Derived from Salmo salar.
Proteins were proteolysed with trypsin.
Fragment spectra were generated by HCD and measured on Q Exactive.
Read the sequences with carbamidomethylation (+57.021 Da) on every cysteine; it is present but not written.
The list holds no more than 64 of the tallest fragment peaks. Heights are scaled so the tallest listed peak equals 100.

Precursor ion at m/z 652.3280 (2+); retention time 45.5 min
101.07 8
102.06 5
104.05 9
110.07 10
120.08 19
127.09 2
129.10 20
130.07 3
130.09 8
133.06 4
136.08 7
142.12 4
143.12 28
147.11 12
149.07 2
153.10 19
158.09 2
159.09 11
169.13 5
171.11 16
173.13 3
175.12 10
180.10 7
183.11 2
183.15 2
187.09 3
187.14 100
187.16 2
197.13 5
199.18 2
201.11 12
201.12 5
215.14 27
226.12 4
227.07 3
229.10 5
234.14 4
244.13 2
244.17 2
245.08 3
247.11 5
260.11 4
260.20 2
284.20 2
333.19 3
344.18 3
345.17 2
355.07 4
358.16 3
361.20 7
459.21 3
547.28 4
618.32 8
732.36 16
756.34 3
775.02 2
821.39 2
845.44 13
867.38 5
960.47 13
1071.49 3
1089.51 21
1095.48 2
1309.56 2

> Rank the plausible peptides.
TLEDINAWWR (near certain)

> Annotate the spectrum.
187.14: a2 | 215.14: b2 | 1089.51: y8 | 732.36: y5 | 845.44: y6 | 960.47: y7 | 159.09: imm. W | 175.12: y1 | 618.32: y4 | 361.20: y2 | 102.06: imm. E | 197.13: b2-H2O | 547.28: y3 | 344.18: b3 | 358.16: internal LED | 245.08: internal ED | 1071.49: y8-H2O | 459.21: b4 | 227.07: internal ED-H2O | 158.09: y1-NH3